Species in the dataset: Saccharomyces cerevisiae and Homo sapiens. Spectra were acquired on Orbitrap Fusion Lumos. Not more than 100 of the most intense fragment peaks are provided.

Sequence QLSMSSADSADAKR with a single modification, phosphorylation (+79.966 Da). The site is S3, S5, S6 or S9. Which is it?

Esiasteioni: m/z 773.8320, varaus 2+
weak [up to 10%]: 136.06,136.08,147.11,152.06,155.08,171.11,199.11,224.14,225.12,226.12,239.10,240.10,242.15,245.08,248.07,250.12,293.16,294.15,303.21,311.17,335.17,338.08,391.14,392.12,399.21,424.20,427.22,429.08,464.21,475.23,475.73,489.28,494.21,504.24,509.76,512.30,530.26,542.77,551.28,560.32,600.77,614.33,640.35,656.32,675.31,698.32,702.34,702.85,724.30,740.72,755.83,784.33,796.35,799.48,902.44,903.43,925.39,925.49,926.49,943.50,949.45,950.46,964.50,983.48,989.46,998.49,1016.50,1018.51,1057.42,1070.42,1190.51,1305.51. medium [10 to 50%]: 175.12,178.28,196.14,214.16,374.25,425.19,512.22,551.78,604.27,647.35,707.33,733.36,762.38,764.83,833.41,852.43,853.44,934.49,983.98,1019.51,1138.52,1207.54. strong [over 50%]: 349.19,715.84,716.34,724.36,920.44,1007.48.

Placement on S3 fits y10^2+ at 504.24, y10 at 1007.48 and y11 at 1138.52; placement on S5 does not. Checked against y9 at 920.44, y10 at 1007.48 and y11 at 1138.52: S3 fits, no fit for S6. ion(s): y6 at 647.35, y9 at 920.44 and y10 at 1007.48 | fits: S3 | does not fit: S9. S3 bears the modification, and the peptide is QLS[Phospho]MSSADSADAKR.

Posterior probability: 99%
Peak labels: y1 at 175.12 | y2 at 303.21 | y3 at 374.25 | y4 at 489.28 | y5 at 560.32 | y6 at 647.35 | y7 at 762.38 | y8 at 833.41 | y9 at 920.44 | y10 at 1007.48 | y10^2+ at 504.24 | y11 at 1138.52 | y12 at 1305.51 | b2 at 242.15 | y9-18 at 902.44 | y10-18 at 989.46 | y12-98 at 1207.54 | y12-98^2+ at 604.27 | b2-18 at 224.14 | b2-17 at 225.12 | b3-98 at 311.17 | b3-18 at 391.14 | b3-17 at 392.12 | a2 at 214.16 | prec-18^2+ at 764.83 | y9-18 isotope at 903.43